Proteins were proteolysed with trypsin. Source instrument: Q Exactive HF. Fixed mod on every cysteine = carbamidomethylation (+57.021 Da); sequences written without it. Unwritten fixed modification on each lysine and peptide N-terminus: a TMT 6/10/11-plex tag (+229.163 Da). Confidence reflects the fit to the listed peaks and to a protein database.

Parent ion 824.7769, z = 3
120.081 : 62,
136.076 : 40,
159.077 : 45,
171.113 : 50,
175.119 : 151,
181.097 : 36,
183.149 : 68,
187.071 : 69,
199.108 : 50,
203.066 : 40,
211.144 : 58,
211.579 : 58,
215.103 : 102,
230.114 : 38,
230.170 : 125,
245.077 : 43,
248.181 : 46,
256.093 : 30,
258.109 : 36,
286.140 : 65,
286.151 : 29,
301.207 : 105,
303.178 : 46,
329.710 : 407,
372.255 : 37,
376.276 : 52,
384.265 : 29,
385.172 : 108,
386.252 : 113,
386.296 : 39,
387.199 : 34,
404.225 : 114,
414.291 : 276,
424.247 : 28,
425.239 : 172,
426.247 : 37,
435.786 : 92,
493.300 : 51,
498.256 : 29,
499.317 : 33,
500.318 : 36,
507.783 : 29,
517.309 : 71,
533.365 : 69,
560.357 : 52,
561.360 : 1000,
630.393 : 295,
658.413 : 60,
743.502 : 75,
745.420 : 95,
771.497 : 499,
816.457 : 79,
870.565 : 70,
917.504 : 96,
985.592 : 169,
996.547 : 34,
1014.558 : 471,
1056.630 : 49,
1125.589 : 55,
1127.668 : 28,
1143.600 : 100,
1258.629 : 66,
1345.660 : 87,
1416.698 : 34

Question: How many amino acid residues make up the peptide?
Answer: The peptide has 21 residues.

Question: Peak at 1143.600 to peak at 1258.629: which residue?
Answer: Observed difference: 115.029. Matching residue: aspartate (D). Residue mass: 115.027.

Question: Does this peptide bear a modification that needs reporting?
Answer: No reportable modification.

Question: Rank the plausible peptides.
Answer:
1. ALFPIVDAASDEPTADLLTQR [99%]

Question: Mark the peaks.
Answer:
  561.360 b3
  771.497 b5
  1014.558 y9
  630.393 y5
  414.291 b2
  425.239 int PIVD
  985.592 b7
  175.119 y1
  230.170 whole tag
  404.225 y3
  385.172 int PTAD
  301.207 b1
  215.103 int VD
  1143.600 y10
  917.504 y8
  745.420 y6
  1345.660 y12
  816.457 y7
  743.502 a5
  517.309 y4
  870.565 b6
  187.071 int DA
  533.365 a3
  183.149 int PI-CO
  1258.629 y11
  286.140 int VDA
  120.081 immonium F
  658.413 b4
  211.144 int PI
  1125.589 y10-H2O
  171.113 int PT-CO
  199.108 int PT
  1056.630 b8
  303.178 y2
  159.077 int AS
  245.077 int DE
  203.066 int SD
  386.296 a2
  230.114 int TQ
  258.109 int DAA
  181.097 int PT-H2O
  996.547 y9-H2O
  387.199 y3-NH3
  1416.698 y13
  498.256 int PTADL
  507.783 y9++
  286.151 y2-NH3
  1127.668 b9